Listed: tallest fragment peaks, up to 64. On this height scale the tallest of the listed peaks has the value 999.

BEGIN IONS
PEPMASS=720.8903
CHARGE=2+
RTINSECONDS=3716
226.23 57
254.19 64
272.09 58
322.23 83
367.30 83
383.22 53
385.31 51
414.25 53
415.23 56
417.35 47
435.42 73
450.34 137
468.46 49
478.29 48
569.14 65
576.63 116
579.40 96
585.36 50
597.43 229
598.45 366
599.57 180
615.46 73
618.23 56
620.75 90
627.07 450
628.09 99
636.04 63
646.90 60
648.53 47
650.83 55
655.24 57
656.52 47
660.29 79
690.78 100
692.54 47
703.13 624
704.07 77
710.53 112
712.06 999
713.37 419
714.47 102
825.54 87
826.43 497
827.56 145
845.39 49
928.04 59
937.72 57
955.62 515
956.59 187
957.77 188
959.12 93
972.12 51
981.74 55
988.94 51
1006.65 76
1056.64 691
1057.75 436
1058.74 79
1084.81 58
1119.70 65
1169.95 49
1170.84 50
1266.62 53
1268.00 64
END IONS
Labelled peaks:
b3-H2O	254.19
y2	322.23
b4-H2O	367.30
b4	385.31
y3-H2O	417.35
y3	435.42
b5-H2O	468.46
y9-H2O^2	576.63
y9^2	585.36
b6-H2O	597.43
y4	598.45
y4 13C	599.57
b6	615.46
y10-H2O^2	627.07
y10^2	636.04
b7-H2O	710.53
p-H2O^2	712.06
y5	713.37
y5 13C	714.47
b8-H2O	825.54
y6	826.43
y6 13C	827.56
y7	955.62
y7 13C	956.59
b9	1006.65
y8	1056.64
y8 13C	1057.75
b10	1119.70
b11	1266.62
Shortlist:
1. LGTLTEIDYLFR | 99%
Elemental formula: C67H105N15O20; Calculated mass: 1439.7660 Da; Mass error: +0.0 ppm; Share of listed intensity explained: 68%; Cleavages seen: 10 of 11; Neutral mass: 1439.766 Da; Cleavage: one end was not made by the enzyme

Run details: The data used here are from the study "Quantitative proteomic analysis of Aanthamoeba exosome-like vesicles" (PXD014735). In terms of species, the sample is from Acanthamoeba castellanii. The enzyme used for digestion was trypsin. Data were collected with CID fragmentation on LTQ Orbitrap. Fragments were measured at unit resolution, so match them within 0.5 m/z.